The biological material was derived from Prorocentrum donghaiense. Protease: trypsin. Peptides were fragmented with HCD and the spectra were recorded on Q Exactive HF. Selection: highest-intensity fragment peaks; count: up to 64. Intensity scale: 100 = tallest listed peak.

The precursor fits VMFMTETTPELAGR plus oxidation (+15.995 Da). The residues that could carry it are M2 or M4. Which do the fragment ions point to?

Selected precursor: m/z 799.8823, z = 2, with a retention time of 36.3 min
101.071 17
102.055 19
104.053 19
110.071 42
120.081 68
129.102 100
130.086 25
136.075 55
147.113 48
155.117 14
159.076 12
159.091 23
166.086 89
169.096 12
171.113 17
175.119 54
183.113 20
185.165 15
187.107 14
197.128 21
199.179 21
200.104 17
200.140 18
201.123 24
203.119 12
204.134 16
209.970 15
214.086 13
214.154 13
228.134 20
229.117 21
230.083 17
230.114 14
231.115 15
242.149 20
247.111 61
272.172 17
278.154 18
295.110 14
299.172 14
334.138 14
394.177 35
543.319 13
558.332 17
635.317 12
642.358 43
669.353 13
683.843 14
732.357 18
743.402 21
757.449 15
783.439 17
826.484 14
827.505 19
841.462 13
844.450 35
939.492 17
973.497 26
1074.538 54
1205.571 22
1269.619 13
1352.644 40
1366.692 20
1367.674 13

M2 bears the modification, and the peptide is VM(ox)FMTETTPELAGR. Modification at M2 explains b2 at 247.111, b3 at 394.177 and y12 at 1352.644; modification at M4 does not.

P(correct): 0.99
Assigned peaks:
  175.119 y1
  642.358 y6
  743.402 y7
  844.450 y8
  973.497 y9
  1074.538 y10
  1205.571 y11
  1352.644 y12
  247.111 b2
  394.177 b3
  183.113 b2-CH4SO
  242.149 internal-LAG
  102.055 immonium E
  104.053 immonium M
  120.081 immonium F